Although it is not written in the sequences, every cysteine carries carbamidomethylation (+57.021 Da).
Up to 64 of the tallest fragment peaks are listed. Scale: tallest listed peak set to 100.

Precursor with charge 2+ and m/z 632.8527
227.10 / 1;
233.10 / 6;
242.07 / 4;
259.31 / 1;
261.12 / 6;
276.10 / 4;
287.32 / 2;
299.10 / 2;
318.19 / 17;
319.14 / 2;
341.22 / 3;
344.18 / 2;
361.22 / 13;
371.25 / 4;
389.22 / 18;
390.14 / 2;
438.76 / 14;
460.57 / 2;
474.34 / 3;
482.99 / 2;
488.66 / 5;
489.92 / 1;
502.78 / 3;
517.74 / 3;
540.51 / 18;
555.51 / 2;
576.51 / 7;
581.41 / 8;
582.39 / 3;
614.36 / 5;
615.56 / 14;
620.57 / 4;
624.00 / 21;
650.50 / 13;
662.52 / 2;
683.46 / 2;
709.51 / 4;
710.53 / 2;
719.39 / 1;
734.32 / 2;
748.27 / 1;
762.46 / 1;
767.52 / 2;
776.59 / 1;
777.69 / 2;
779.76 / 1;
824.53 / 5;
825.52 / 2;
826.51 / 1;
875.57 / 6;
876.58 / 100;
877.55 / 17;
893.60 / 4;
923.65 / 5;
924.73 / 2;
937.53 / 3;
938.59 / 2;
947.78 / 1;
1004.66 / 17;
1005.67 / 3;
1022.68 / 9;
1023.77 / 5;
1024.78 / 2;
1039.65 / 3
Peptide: LFGAPEPSTIAR[Label:13C(6)] - 99%
Modified residues: a heavy SILAC label on R12; Molecular formula: C51[13C]6H91N15O17; Calculated mass: 1263.6919 Da; Mass error: -0.8 ppm; Share of listed intensity explained: 65%; Cleavages seen: 5 of 11; Organism: Homo sapiens
Assignments: y6+ = 650.50, y8+ = 876.58, y8++ = 438.76, y9++ = 474.34, y10+ = 1004.66, y11++ = 576.51, b2+ = 261.12, b3+ = 318.19, b4+ = 389.22, b6+ = 615.56, b4-H2O+ = 371.25, a2+ = 233.10, a4+ = 361.22, p-H2O++ = 624.00, b4+ isotope = 390.14, y8+ isotope = 877.55, y10+ isotope = 1005.67

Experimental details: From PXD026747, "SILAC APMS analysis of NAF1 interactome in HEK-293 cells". This one is from Homo sapiens. Affinity purification of GFP-tagged H/ACA RNP proteins (NAF1, NHP2, GAR1) from inducible HEK293 cells with SILAC labelling against control cells without the tagged protein. The aim is to map the interactome and the assembly intermediates of box H/ACA RNPs. Sample conditions: strain: Flp-In T-REx 293; material: cells; time: 3 h induction. Proteins were subjected to digestion with trypsin. Data were collected on LTQ Orbitrap Elite. The fragment scans are low resolution (about ±0.5 m/z).